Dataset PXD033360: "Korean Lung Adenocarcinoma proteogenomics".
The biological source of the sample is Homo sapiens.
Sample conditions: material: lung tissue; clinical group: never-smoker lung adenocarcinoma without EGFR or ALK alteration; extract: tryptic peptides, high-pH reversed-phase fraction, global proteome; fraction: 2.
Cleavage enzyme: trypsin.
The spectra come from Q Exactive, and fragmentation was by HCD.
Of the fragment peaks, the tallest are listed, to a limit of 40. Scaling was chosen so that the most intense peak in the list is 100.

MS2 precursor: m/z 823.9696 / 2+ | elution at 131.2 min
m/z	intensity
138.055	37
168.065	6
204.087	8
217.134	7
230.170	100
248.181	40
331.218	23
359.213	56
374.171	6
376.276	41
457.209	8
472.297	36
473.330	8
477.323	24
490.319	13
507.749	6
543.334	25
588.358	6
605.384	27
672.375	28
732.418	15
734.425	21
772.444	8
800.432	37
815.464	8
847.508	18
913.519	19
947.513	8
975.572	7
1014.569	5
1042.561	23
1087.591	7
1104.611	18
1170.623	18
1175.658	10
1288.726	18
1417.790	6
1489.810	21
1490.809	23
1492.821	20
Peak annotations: 376.276 = y1 | 477.323 = y2 | 605.384 = y3 | 734.425 = y4 | 847.508 = y5 | 975.572 = y6 | 1104.611 = y7 | 1175.658 = y8 | 1288.726 = y9 | 359.213 = b1 | 472.297 = b2 | 543.334 = b3 | 672.375 = b4 | 800.432 = b5 | 913.519 = b6 | 1042.561 = b7 | 1170.623 = b8 | 588.358 = y3-NH3 | 1087.591 = y7-NH3 | 331.218 = a1 | 772.444 = a5 | 1014.569 = a7 | 815.464 = p-NH3++ | 230.170 = whole tag
Top hit: (+229.16)-ELAEQLEQTK(+229.16) (very high)
Precursor mass error: -2.8 ppm | Bonds covered: 9 of 9 | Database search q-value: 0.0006 | Species: Homo sapiens | Measured neutral mass: 1645.925 Da | Cleavage: one end was not made by the enzyme | Residues whose order the peaks leave open: none